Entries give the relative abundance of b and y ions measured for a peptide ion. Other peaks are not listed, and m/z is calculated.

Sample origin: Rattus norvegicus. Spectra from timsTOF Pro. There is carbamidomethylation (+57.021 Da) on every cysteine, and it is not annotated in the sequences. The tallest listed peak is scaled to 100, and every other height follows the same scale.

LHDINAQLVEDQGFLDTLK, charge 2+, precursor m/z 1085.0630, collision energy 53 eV
251.150 | 43 b2; 361.245 | 33 y3; 366.177 | 56 b3; 476.271 | 40 y4;
479.261 | 32 b4; 589.356 | 38 y5; 593.304 | 52 b5; 664.341 | 81 b6;
736.424 | 29 y6; 792.400 | 100 b7; 793.445 | 28 y7; 905.484 | 38 b8;
921.504 | 22 y8; 1004.552 | 51 b9; 1036.531 | 39 y9; 1133.595 | 15 b10;
1165.573 | 32 y10; 1248.622 | 20 b11; 1264.642 | 18 y11; 1376.680 | 36 b12;
1576.822 | 26 y14; 1580.770 | 36 b14

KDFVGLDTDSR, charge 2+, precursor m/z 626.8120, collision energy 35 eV
244.129 | 86 b2; 262.151 | 73 y2; 478.226 | 100 y4; 490.266 | 46 b4;
547.287 | 55 b5; 593.253 | 72 y5; 706.337 | 63 y6; 763.358 | 59 y7;
775.398 | 46 b7; 862.427 | 37 y8; 991.473 | 51 b9; 1124.522 | 40 y10

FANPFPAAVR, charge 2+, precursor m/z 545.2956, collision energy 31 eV
219.113 | 18 b2; 274.187 | 13 y2; 333.156 | 29 b3; 416.262 | 11 y4;
430.208 | 18 b4; 513.314 | 100 y5; 577.277 | 5 b5; 660.383 | 28 y6;
674.330 | 9 b6; 757.436 | 91 y7; 871.478 | 23 y8; 942.516 | 20 y9

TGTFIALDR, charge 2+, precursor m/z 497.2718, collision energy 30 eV
260.124 | 26 b3; 290.146 | 45 y2; 403.230 | 22 y3; 407.193 | 5 b4;
474.267 | 100 y4; 587.351 | 20 y5; 734.420 | 76 y6; 835.467 | 10 y7;
892.489 | 35 y8

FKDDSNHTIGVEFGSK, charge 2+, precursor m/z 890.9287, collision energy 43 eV
276.171 | 48 b2; 291.166 | 58 y3; 391.198 | 100 b3; 438.235 | 45 y4;
567.277 | 41 y5; 723.367 | 17 y7; 836.451 | 33 y8; 844.358 | 14 b7;
937.499 | 41 y9; 1188.601 | 41 y11

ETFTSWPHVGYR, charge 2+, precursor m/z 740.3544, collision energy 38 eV
479.214 | 27 b4; 494.272 | 41 y4; 631.331 | 30 y5; 728.384 | 100 y6;
914.463 | 26 y7; 1001.495 | 14 y8; 1102.543 | 14 y9; 1249.611 | 41 y10

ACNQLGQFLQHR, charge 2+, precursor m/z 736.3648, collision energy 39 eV
232.075 | 52 b2; 312.178 | 54 y2; 346.118 | 84 b3; 440.236 | 33 y3;
474.177 | 55 b4; 553.320 | 36 y4; 587.261 | 30 b5; 644.282 | 21 b6;
700.389 | 55 y5; 772.341 | 49 b7; 828.448 | 35 y6; 885.469 | 100 y7;
919.409 | 41 b8; 998.553 | 40 y8; 1126.612 | 35 y9; 1240.655 | 6 y10

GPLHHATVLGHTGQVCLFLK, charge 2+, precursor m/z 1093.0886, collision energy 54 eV
405.224 | 100 b4; 520.349 | 31 y4; 613.320 | 65 b6; 926.521 | 39 b9;
964.528 | 46 y8; 983.542 | 13 b10; 1065.576 | 93 y9; 1572.857 | 12 y14

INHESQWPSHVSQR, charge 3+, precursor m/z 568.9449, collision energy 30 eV
390.210 | 77 y3; 405.714 | 97 y7^2; 489.278 | 51 y4; 606.299 | 62 y10^2;
608.778 | 100 b10^2; 626.337 | 50 y5; 709.326 | 25 b6; 739.350 | 38 y12^2;
810.422 | 32 y7; 895.406 | 30 b7

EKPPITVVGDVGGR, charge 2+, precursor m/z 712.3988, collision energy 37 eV
355.198 | 100 b3; 388.230 | 35 y4; 560.279 | 61 y6; 565.334 | 38 b5;
659.347 | 46 y7; 666.382 | 75 b6; 758.416 | 72 y8; 859.463 | 46 y9;
864.519 | 11 b8; 972.547 | 27 y10; 1036.567 | 73 b10; 1069.600 | 82 y11;
1166.653 | 62 y12

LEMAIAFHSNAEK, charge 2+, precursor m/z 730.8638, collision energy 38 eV
243.134 | 94 b2; 374.174 | 67 b3; 548.267 | 57 y5; 558.296 | 38 b5;
629.333 | 82 b6; 685.326 | 23 y6; 832.395 | 100 y7; 903.432 | 45 y8;
913.460 | 20 b8; 1000.492 | 46 b9; 1016.516 | 57 y9; 1087.553 | 28 y10;
1218.594 | 48 y11; 1314.615 | 42 b12